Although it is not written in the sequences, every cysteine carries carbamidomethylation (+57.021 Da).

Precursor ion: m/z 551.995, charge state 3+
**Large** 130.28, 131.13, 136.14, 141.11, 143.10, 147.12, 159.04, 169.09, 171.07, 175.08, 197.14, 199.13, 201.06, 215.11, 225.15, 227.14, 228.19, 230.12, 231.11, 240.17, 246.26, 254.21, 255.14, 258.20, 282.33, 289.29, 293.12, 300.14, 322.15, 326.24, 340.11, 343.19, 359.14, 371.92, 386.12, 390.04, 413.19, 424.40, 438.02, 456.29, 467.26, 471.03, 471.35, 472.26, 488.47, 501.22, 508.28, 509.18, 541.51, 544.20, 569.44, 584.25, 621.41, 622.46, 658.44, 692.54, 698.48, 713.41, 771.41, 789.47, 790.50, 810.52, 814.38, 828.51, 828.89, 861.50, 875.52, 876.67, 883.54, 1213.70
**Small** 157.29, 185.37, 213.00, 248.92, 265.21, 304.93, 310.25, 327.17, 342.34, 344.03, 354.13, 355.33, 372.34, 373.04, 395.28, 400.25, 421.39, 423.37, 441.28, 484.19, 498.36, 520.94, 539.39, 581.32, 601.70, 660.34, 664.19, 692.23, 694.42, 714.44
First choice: ILITGAEQGLGLELVK
Reliability: 99%
Modified residues: none
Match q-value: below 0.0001
Protein match: Protochlorophyllide reductase (AB1Y20_011385, A0AB34IQG2)
Position in protein: 49-64
Protein's organism: Prymnesium parvum
Observed mass: 1652.963 Da
Peak identities: 147.12 is y1; 246.26 is y2; 359.14 is y3; 488.47 is y4; 658.44 is y6; 771.41 is y7; 828.51 is y8; 1213.70 is y12; 227.14 is b2; 441.28 is b4; 498.36 is b5; 569.44 is b6; 698.48 is b7; 883.54 is b9; 199.13 is a2

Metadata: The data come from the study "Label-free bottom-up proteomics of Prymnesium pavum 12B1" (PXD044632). Sampled organism(s): Prymnesium parvum. Conditions of this sample: strain: 12B1; material: lyophilized cell pellet; extract: tryptic peptides (urea/SDS lysate). Proteolysis: trypsin. The spectra come from Orbitrap Fusion, and fragmentation was by HCD. The fragment scans are low resolution (about ±0.5 m/z).